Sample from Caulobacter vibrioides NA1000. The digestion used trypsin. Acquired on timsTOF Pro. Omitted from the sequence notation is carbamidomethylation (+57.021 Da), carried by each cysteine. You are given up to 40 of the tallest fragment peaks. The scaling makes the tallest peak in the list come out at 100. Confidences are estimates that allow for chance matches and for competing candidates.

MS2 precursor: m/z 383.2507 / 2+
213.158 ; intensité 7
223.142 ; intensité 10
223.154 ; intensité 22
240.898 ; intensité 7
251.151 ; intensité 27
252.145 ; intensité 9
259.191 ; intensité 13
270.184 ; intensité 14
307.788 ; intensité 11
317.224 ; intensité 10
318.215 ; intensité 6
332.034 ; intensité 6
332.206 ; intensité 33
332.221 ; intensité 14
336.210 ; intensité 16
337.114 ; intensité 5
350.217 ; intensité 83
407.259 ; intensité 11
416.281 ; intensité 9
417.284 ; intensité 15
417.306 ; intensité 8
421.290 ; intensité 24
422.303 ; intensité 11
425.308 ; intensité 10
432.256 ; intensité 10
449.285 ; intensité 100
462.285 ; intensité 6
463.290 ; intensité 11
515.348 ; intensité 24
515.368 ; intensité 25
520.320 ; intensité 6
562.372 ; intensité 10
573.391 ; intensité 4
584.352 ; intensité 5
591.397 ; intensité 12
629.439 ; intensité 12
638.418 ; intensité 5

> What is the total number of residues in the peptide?
It has 7 residues.

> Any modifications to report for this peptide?
No modification to report.

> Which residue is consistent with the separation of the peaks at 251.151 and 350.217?
The residue mass of valine (V) is 99.068, which matches the gap of 99.066.

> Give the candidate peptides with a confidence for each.
HLVVIGK, probability 85% or other, probability 15%

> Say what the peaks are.
  449.29 b4
  350.22 b3
  332.21 b3-H2O
  251.15 b2
  421.29 a4
  515.35 y5
  223.15 a2
  425.31 internal LVVI
  562.37 b5
  317.22 y3
  416.28 y4
  213.16 internal LV